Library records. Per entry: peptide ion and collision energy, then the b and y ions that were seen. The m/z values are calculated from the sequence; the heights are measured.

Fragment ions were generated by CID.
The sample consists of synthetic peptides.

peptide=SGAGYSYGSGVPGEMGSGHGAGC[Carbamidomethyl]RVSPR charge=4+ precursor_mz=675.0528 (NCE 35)
273.119	3	b4
301.492	2	y8^3+
436.183	7	b5
476.891	3	y14^3+
480.246	2	y9^2+
523.215	3	b6
548.775	2	y10^2+
571.263	100	y17^3+
577.286	2	y11^2+
604.286	5	y18^3+
620.802	3	y12^2+
623.293	11	y19^3+
649.313	9	y13^2+
652.304	9	y20^3+
714.833	6	y14^2+
725.665	26	y22^3+
743.299	1	b8
754.676	14	y23^3+
779.354	2	y15^2+
807.865	3	y16^2+
809.346	13	b26^3+
828.038	13	y25^3+
830.332	1	b9
856.391	90	y17^2+
869.860	1	b19^2+
887.353	2	b10
905.925	1	y18^2+
934.436	3	y19^2+
977.952	2	y20^2+
986.421	4	b11
1006.463	7	y21^2+

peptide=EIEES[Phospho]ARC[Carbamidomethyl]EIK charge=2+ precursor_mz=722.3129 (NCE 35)
243.134	9	b2
260.197	100	y2
353.189	4	y5^2+
372.177	23	b3
389.239	13	y3
448.181	3	b7^2+
472.207	15	y7^2+
501.219	15	b4
528.197	49	b8^2+
536.728	33	y8^2+
549.270	53	y4
592.718	98	b9^2+
601.250	14	y9^2+
649.260	22	b10^2+
668.217	22	b5
705.371	100	y5
776.408	82	y6
895.356	17	b7
943.407	43	y7
1055.386	5	b8
1072.449	9	y8
1184.429	61	b9
1201.492	6	y9
1297.513	32	b10
1314.576	1	y10

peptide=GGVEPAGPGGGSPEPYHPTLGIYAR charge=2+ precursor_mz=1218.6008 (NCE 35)
409.219	2	y3
511.251	1	b6
568.273	1	b7
579.325	6	y5
692.409	5	y6
757.394	2	y13^2+
779.368	1	b10
793.457	3	y7
800.910	1	y14^2+
836.390	2	b11
872.900	2	b19^2+
886.442	2	y17^2+
890.509	80	y8
923.422	7	b12
934.968	17	y18^2+
963.479	24	y19^2+
998.997	2	y20^2+
1014.495	2	b22^2+
1020.474	1	b13
1027.568	20	y9
1047.524	100	y21^2+
1112.045	4	y22^2+
1131.545	6	b24^2+
1149.517	12	b14
1161.579	3	y23^2+
1190.090	2	y24^2+
1190.632	6	y10
1287.684	41	y11
1409.633	8	b16
1416.727	3	y12
1513.780	26	y13
1546.692	37	b17
1600.812	5	y14
1657.833	4	y15
1714.855	4	y16
1744.792	1	b19
1857.877	4	b20
1868.929	4	y18
1925.950	2	y19

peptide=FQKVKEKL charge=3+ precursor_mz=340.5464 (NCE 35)
132.102	8	y1
259.171	14	y4^2+
260.197	6	y2
276.134	33	b2
308.705	8	y5^2+
316.200	8	b5^2+
372.753	100	y6^2+
380.721	6	b6^2+
389.239	11	y3
404.229	3	b3
436.782	61	y7^2+
444.769	50	b7^2+
503.298	8	b4
517.334	11	y4
616.403	6	y5
631.393	6	b5

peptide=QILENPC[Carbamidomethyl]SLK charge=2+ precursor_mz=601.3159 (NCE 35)
242.150	12	b2
260.197	4	y2
302.660	1	y5^2+
347.229	12	y3
355.234	5	b3
424.203	3	y7^2+
480.745	39	y8^2+
484.277	7	b4
507.260	4	y4
537.287	2	y9^2+
604.312	1	y5
695.372	1	b6
718.355	100	y6
847.398	56	y7
942.435	2	b8
960.482	62	y8
1055.519	3	b9
1073.566	1	y9

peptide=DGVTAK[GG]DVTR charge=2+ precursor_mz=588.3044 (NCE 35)
173.056	2	b2
175.119	4	y1
272.124	14	b3
276.167	16	y2
366.704	9	y5^2+
373.172	13	b4
375.235	14	y3
402.222	5	y6^2+
444.209	10	b5
452.746	100	y7^2+
490.262	38	y4
502.280	18	y8^2+
530.791	66	y9^2+
686.347	15	b6
732.400	49	y5
801.374	7	b7
803.437	50	y6
900.442	11	b8
904.485	78	y7
1001.490	9	b9

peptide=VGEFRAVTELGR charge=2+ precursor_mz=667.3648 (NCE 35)
232.140	1	y2
286.140	1	b3
345.224	21	y3
474.267	3	y4
524.799	100	y9^2+
575.315	11	y5
580.309	2	b11^2+
589.309	7	b5
617.831	1	y11^2+
660.346	1	b6
674.383	6	y6
745.420	21	y7
759.415	6	b7
860.462	3	b8
989.505	29	b9
1102.589	6	b10
1159.611	9	b11
1177.632	4	y10

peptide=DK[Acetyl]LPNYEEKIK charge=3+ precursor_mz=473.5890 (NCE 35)
147.113	2	y1
260.197	1	y2
286.140	23	b2
388.292	1	y3
399.224	17	b3
405.224	4	y6^2+
451.716	1	b7^2+
462.245	30	y7^2+
510.772	69	y8^2+
517.334	6	y4
567.314	100	y9^2+
610.320	4	b5
646.377	5	y5
652.366	1	y10^2+
773.383	2	b6
809.440	2	y6

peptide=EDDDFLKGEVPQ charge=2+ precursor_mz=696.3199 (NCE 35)
244.129	55	y2
245.077	5	b2
343.198	8	y3
475.131	2	b4
529.262	4	y5
574.759	2	b10^2+
622.199	11	b5
623.285	13	b11^2+
631.799	5	y11^2+
657.357	11	y6
735.283	8	b6
770.441	6	y7
863.378	4	b7
917.509	2	y8
920.400	1	b8
1032.536	2	y9
1049.442	11	b9
1147.563	4	y10
1148.511	100	b10
1245.563	5	b11